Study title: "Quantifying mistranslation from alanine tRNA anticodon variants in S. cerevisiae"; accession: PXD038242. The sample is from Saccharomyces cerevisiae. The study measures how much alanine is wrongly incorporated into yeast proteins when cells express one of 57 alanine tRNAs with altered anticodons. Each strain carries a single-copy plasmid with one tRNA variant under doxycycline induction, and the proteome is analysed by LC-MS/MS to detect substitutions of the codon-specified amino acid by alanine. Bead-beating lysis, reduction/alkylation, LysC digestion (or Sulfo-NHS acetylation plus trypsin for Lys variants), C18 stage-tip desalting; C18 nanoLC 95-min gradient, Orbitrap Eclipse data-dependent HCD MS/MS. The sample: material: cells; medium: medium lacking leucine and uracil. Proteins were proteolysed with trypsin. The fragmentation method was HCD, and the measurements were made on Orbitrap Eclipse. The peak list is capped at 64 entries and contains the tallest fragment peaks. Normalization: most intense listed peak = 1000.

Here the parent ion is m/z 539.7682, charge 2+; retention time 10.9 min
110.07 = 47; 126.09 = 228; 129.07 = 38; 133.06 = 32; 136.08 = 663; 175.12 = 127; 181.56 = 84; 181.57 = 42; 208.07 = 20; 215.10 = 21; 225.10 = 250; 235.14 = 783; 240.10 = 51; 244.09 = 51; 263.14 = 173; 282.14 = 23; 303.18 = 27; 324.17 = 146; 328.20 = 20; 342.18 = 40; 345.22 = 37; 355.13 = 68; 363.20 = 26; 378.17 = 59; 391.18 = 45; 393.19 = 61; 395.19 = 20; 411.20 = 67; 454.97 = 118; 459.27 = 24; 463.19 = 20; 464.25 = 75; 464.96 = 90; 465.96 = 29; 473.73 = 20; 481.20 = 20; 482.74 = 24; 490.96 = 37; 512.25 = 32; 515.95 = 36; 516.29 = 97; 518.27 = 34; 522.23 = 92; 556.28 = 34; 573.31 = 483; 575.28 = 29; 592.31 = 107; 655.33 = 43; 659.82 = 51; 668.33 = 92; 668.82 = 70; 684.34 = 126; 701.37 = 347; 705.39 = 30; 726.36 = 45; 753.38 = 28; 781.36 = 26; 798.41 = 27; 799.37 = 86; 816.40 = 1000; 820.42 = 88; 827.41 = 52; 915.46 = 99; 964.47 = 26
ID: YVDQGGNK[Acetyl]R - almost certain, 99%
Molecular formula: C45H71N15O16; Bonds covered: 8 of 8; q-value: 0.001
What each peak is:
- 126.09: K(ac)-NH3 immonium
- 136.08: Y immonium
- 175.12: y1
- 215.10: int(VD)
- 235.14: a2
- 244.09: int(DQ)
- 263.14: b2
- 328.20: y2-NH3
- 345.22: y2
- 378.17: b3
- 459.27: y3
- 516.29: y4
- 556.28: y5-NH3
- 573.31: y5
- 684.34: y6-NH3
- 701.37: y6
- 799.37: y7-NH3
- 816.40: y7
- 915.46: y8